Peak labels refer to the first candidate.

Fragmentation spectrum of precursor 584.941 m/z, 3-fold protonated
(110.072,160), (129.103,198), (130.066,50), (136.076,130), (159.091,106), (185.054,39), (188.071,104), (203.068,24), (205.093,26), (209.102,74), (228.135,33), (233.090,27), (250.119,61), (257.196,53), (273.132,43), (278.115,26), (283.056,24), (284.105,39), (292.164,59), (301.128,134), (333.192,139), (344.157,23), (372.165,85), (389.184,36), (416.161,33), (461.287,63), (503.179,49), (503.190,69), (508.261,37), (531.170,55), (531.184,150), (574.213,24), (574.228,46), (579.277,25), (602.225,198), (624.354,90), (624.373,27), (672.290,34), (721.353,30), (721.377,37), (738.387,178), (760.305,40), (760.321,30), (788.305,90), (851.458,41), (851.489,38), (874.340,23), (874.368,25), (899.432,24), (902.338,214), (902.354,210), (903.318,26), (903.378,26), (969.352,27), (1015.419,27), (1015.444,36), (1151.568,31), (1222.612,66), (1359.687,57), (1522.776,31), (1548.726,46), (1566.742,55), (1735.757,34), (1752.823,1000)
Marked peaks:
110.07  imm(H)
136.08  imm(Y)
159.09  imm(W)
203.07  a2
205.09  y1
333.19  y2
372.17  YHA internal
416.16  DYH internal
461.29  y3
503.19  a4
508.26  y11+++
531.18  b4
574.23  a5
579.28  precursor-NH3+++
602.23  b5
624.35  y4
721.38  y5-NH3
738.39  y5
760.31  a6
788.31  b6
851.49  y6
874.34  a7
902.34  b7
1015.42  b8
1151.57  y8
1222.61  y9
1359.69  y10
1522.78  y11
1548.73  b12
1752.82  precursor
Putative IDs:
1. DDYHAWNINYKKW | near certain
Elemental formula: C83H109N21O22
Share of listed intensity explained: 65%
Cleavages seen: 11 of 12
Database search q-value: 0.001
From protein: Voltage-gated hydrogen channel 1 (HVCN1, Q96D96)
Residues: 33-45
Observed mass: 1751.801 Da
Order not fixed by the main ion series: none

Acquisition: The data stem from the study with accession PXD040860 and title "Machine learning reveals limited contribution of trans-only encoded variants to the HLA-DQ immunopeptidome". Species: Homo sapiens. The sample: run type: fraction series; strain: IHW09100; material: HLA-homozygous B lymphoblastoid cells; medium: RPMI with 15% fetal bovine serum and sodium pyruvate; extract: HLA-DQ-bound peptides (SPVL3 antibody affinity eluate); fraction: RP-HPLC fraction 22. The peptides were analyzed without enzymatic digestion. Measurements were performed with TripleTOF 5600 as the instrument.